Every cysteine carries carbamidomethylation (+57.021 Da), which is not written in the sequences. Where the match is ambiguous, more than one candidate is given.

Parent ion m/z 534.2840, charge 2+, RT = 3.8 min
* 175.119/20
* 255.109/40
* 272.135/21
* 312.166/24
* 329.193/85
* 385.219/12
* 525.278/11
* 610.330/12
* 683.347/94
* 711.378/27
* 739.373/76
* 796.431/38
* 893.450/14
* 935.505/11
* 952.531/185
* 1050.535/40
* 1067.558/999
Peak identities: y1 +R at 175.119, y3 +PG at 329.193, y6 +PQE at 683.347, y7 +L at 796.431, y8 +R at 952.531, b2 +DR at 272.135, b3 +L at 385.219, b5 +PQ at 610.330, b6 +E at 739.373, b8 +PG at 893.450, y3-NH3 at 312.166, y8-NH3 at 935.505, b2-NH3 at 255.109, a6 at 711.378, precursor-H2O(2+) at 525.278, precursor at 1067.558
Shortlist:
1. DRLPQEPGR [0.99]
Molecular formula: C44H74N16O15
Calculated monoisotopic mass: 1066.5520 Da
Precursor mass error: +1.4 ppm
Explained intensity: 98%
Bonds covered: 6 of 8
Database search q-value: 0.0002
Precursor neutral mass: 1066.553 Da

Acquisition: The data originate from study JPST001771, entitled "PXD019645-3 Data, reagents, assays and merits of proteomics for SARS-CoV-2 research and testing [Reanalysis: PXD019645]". The sample: material: cells. The proteins had been digested by trypsin. MS used: Orbitrap Fusion Lumos.